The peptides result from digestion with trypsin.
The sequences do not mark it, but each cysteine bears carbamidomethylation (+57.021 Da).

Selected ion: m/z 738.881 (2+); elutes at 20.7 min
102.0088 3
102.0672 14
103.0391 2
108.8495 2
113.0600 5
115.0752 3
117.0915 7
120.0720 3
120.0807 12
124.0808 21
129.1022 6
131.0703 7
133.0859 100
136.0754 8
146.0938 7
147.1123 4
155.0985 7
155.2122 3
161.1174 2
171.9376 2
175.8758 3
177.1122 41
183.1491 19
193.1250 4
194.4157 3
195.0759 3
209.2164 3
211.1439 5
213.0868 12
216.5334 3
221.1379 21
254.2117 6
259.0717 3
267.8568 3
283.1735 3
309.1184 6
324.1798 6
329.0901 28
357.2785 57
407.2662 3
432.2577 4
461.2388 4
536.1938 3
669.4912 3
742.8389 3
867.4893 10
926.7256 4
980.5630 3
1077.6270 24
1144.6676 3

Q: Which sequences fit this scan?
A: [Gln->pyro-Glu]-QGCAPLFLEAFIK (very high)

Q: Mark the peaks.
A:
| m/z | ion |
|---|---|
| 120.08 | imm. F |
| 129.10 | y_1-H2O |
| 147.11 | y_1 |
| 329.09 | b_3 |
| 407.27 | y_3 |
| 867.49 | y_7 |
| 980.56 | y_8 |
| 1077.63 | y_9 |

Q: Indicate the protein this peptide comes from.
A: SAM-dependent methyltransferase (NCTC13094_01126, A0A377RVJ2, Helicobacter pylori), residues 205 to 217; it is shared, with other genes numbering 19.

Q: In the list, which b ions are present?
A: b3.